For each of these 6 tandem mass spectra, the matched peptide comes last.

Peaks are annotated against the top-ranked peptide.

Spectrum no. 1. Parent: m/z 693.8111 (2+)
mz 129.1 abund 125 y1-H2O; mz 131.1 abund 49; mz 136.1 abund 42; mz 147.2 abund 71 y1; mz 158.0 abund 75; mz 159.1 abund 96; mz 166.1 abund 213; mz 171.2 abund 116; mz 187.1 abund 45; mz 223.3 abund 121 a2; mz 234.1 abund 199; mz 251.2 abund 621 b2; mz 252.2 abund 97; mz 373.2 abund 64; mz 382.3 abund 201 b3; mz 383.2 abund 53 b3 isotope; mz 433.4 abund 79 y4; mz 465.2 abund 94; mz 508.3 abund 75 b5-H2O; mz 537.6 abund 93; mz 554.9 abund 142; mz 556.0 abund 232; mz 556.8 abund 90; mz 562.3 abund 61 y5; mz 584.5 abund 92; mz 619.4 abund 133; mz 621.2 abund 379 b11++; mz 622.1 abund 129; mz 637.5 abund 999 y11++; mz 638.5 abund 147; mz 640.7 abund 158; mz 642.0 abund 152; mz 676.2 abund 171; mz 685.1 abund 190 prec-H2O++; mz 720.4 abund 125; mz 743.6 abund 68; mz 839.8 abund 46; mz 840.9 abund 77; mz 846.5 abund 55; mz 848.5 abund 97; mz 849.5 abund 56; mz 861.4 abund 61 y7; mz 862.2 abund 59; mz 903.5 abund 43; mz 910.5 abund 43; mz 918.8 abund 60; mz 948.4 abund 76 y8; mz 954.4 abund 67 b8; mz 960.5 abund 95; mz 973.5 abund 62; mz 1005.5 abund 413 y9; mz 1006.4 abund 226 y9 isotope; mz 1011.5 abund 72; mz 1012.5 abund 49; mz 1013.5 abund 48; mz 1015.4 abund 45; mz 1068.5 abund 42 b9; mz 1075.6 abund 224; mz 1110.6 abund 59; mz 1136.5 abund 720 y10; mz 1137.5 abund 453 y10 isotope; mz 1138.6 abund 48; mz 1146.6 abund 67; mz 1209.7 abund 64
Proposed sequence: IHMGSC[+125.0477]AENTAK
Match confidence: 90%
Neutral mass: 1385.608 Da

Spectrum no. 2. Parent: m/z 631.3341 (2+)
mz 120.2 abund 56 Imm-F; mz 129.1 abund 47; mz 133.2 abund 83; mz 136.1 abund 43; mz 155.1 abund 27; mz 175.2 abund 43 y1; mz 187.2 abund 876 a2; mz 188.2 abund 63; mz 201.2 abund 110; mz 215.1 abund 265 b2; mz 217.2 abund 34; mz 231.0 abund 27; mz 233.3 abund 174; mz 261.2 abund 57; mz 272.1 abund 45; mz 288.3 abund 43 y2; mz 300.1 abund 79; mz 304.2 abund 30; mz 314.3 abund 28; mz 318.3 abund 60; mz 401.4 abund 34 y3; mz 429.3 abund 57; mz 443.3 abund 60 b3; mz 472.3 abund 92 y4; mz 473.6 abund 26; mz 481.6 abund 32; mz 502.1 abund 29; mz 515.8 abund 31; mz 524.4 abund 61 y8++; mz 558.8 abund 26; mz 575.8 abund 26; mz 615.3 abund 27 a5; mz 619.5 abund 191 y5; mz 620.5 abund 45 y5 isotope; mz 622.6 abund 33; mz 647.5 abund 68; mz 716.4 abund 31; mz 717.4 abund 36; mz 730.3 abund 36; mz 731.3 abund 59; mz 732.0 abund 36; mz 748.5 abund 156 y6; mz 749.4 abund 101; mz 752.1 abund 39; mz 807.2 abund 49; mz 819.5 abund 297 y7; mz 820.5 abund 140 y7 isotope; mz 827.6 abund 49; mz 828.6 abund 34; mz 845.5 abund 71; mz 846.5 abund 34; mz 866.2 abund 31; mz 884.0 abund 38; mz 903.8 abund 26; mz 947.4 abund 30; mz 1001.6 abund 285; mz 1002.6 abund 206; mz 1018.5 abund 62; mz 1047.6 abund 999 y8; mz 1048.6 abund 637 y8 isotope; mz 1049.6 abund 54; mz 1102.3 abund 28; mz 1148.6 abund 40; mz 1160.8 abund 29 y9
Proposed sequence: TIC[+125.0477]AEFAILR
Match confidence: 90%
Neutral mass: 1260.654 Da

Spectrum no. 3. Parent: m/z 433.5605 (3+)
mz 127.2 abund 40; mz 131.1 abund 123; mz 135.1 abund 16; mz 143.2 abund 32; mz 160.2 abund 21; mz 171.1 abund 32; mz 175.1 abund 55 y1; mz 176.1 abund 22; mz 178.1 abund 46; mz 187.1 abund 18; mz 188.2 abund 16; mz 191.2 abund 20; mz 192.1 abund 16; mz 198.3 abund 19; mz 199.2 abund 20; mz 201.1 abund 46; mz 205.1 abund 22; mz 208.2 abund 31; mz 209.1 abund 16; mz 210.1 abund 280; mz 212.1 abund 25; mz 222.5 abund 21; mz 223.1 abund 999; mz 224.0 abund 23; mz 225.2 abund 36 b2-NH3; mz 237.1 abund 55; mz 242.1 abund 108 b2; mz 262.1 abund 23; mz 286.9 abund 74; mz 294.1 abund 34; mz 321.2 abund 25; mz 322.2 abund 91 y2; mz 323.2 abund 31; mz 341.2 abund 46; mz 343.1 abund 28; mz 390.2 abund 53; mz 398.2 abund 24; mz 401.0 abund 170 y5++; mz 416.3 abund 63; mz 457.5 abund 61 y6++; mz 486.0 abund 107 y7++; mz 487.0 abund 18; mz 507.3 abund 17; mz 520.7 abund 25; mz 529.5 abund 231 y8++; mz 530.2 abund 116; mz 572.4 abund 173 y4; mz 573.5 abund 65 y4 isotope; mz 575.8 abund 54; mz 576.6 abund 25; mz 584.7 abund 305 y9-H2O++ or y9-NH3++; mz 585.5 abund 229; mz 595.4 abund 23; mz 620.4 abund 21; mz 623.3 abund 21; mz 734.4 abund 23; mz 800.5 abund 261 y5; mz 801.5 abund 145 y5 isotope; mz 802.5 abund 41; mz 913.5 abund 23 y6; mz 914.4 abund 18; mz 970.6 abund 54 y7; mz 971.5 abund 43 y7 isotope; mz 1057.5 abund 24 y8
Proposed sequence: LQSGIC[+125.0477]HLFR
Match confidence: 90%
Neutral mass: 1297.660 Da

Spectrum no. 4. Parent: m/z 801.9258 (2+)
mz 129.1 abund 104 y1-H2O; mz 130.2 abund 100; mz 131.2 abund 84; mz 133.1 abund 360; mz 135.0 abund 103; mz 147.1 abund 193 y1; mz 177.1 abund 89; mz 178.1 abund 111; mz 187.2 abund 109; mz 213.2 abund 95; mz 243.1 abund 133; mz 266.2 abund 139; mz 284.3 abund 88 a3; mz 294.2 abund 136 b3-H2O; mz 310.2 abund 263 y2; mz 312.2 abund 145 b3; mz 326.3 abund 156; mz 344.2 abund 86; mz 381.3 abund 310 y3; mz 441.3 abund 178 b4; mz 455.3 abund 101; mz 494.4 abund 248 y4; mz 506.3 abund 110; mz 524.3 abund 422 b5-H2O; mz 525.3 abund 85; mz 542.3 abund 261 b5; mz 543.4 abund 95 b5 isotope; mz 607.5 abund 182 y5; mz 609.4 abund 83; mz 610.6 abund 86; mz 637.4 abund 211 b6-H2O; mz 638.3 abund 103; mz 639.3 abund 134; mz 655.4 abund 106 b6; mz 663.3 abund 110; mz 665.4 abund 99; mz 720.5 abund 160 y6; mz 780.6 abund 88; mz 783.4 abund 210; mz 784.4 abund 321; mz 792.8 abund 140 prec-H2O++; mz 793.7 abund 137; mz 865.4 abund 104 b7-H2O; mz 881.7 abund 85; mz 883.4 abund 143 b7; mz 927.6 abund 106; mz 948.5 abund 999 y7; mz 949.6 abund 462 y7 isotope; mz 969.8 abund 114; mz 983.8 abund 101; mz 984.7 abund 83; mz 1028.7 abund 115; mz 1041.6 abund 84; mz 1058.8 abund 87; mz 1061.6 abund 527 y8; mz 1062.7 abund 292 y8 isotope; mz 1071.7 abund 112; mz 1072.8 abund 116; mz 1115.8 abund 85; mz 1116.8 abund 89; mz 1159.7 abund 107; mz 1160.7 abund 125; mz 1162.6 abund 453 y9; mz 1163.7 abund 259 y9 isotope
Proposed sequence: [-17.0265]-QSLETIC[+125.0477]LLLAYK
Match confidence: 90%
Neutral mass: 1601.837 Da

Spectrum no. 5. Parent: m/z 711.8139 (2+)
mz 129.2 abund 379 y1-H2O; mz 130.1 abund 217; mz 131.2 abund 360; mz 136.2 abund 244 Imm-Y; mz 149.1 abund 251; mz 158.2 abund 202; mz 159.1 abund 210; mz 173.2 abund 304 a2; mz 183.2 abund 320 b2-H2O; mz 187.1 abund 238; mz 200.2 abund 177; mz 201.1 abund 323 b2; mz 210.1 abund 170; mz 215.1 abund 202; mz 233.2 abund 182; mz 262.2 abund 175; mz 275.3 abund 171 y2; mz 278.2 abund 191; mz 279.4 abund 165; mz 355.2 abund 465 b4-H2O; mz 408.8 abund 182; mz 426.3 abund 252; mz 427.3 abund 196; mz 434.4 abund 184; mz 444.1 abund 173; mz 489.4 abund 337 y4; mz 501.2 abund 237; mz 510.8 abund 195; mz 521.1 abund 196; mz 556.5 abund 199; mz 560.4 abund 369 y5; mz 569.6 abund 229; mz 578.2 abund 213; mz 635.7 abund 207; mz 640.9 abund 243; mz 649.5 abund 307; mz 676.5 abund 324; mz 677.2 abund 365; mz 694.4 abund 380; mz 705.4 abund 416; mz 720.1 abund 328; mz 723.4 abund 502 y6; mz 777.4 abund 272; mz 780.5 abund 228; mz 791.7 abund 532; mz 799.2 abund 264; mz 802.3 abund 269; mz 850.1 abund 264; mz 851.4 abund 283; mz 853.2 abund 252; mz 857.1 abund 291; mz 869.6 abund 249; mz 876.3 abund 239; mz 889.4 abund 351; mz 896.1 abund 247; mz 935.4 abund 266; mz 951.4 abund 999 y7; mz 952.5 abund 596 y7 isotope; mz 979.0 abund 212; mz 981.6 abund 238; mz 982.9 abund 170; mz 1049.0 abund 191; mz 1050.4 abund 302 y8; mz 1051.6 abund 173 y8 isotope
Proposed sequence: EAGDVC[+125.0477]YADVQK
Match confidence: 90%
Neutral mass: 1421.613 Da

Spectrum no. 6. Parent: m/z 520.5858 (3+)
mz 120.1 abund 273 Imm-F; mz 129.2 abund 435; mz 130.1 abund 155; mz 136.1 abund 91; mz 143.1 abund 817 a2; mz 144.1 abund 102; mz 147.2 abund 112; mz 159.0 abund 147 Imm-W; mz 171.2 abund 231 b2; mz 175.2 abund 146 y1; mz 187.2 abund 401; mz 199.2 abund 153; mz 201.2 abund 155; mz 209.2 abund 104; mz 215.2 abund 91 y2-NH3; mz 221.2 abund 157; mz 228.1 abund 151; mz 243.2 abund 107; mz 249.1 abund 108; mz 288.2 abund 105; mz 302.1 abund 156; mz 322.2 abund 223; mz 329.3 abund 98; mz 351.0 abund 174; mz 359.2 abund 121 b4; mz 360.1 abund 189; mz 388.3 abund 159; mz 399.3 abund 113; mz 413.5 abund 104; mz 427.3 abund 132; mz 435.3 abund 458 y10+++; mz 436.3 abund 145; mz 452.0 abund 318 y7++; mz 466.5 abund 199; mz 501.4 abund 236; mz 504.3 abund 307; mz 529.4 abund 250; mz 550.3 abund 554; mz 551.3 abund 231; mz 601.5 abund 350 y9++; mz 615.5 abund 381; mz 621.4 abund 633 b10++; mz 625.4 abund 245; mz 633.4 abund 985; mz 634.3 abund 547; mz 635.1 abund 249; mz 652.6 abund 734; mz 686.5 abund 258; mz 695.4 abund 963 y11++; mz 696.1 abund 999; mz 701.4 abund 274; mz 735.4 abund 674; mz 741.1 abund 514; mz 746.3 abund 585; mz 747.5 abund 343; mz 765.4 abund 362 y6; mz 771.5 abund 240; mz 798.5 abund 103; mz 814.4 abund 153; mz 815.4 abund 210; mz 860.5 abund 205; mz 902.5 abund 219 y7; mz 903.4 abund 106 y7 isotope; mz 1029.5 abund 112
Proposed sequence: AVSTC[+125.0477]AHLFWSGR
Match confidence: 90%
Neutral mass: 1558.736 Da

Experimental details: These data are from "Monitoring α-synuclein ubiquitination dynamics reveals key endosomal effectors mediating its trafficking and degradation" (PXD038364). organism=Homo sapiens. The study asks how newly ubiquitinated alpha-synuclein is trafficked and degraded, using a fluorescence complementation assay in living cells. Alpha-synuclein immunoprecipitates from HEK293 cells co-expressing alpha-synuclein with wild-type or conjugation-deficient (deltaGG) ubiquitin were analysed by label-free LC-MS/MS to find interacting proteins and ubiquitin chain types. Proteins were subjected to digestion with trypsin. Fragment tolerance: 0.5 m/z.